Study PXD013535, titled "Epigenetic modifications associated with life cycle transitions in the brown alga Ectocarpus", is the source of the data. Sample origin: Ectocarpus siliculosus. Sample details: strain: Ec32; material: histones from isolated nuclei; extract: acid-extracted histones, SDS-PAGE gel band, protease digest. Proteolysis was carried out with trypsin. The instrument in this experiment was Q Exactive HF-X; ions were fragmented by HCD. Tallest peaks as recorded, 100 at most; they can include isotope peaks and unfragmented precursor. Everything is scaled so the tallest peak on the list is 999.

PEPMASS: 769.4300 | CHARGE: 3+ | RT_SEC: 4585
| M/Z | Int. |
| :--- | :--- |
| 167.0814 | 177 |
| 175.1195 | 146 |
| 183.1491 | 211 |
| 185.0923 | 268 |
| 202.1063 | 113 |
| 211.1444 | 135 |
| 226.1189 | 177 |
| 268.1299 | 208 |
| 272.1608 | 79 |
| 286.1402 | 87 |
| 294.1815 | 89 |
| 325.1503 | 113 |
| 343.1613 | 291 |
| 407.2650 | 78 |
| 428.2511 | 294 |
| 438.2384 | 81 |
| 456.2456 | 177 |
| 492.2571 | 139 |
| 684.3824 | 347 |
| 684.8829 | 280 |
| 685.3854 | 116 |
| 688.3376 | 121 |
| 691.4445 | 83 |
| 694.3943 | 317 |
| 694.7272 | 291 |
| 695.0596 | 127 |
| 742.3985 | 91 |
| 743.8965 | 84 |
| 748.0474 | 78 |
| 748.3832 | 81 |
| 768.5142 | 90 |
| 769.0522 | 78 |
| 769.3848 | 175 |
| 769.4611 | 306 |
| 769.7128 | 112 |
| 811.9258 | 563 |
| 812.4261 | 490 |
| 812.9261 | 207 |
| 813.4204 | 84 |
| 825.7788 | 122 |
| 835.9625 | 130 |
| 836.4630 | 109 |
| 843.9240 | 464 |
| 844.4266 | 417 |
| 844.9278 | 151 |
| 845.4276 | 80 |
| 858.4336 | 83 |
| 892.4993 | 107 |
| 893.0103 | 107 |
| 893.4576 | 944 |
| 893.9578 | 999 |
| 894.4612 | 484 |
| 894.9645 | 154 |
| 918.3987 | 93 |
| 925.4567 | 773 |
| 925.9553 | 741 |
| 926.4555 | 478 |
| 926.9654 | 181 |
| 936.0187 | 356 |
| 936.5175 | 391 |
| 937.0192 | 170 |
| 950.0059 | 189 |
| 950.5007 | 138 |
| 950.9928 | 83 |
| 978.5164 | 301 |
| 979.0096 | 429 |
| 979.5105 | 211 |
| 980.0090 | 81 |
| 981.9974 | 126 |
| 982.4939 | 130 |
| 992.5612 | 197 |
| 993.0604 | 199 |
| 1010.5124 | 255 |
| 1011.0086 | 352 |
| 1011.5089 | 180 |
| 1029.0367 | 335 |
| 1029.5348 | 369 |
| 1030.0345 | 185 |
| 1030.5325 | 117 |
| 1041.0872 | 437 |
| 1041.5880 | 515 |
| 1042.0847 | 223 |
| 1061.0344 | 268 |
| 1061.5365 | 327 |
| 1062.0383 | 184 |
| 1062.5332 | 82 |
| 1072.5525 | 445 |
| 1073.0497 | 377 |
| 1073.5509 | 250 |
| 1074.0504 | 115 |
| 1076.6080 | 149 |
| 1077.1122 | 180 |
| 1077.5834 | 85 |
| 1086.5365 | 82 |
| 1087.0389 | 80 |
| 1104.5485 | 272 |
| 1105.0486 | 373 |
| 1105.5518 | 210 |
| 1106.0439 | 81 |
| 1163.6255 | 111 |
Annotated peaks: 294.1815 -> y2 +FK | 407.2650 -> y3 +I | 691.4445 -> y6 +GKV | 1163.6255 -> y10 | 743.8965 -> y13^2 +SHV | 835.9625 -> y15^2 +AL | 892.4993 -> y16^2 +L | 936.0187 -> y17^2 +S | 992.5612 -> y18^2 +L | 1041.0872 -> y19^2 +P | 694.3943 -> y19^3 | 1076.6080 -> y20^2 +A | 226.1189 -> b3 +GPA | 694.7272 -> y19^3 isotope | 695.0596 -> y19^3 2nd isotope | 836.4630 -> y15^2 isotope | 936.5175 -> y17^2 isotope | 937.0192 -> y17^2 2nd isotope | 993.0604 -> y18^2 isotope | 1041.5880 -> y19^2 isotope | 1042.0847 -> y19^2 2nd isotope | 1077.1122 -> y20^2 isotope
Assignment: GPAPLSLALSHVEEVDGKVIFK, very high
Chemical formula: C106H172N26O31
Theoretical neutral mass: 2305.2682 Da
Error: -0.0 ppm
Matched intensity: 19%
Bonds covered: 11 of 21
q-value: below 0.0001
Species: Ectocarpus siliculosus
Stretches of unproven order: G1-P2, A8-L9, S10-V12, E13-D16, G17-V19, F21-K22